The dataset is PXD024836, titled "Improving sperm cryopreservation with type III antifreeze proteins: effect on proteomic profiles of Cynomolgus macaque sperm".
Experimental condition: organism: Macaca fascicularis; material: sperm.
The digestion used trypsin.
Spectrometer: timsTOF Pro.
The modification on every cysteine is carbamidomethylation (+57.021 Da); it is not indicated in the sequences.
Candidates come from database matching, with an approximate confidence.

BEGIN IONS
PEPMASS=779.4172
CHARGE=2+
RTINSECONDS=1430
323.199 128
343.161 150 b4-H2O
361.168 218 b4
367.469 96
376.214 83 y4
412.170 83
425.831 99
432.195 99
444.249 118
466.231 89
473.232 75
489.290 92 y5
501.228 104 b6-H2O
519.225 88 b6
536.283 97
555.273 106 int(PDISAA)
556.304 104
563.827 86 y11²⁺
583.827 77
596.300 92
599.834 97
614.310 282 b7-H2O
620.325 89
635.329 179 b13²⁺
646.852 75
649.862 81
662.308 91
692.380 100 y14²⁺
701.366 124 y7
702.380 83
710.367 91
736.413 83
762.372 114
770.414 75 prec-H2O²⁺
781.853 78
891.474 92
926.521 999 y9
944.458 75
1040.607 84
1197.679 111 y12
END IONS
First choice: SSSVASLPKPDISAAK, probability 90%
Molecular formula: C67H116N18O24 | Calculated monoisotopic mass: 1556.8410 Da | Mass error: -13.6 ppm | Bonds covered: 9 of 15 | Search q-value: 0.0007 | Observed mass: 1556.820 Da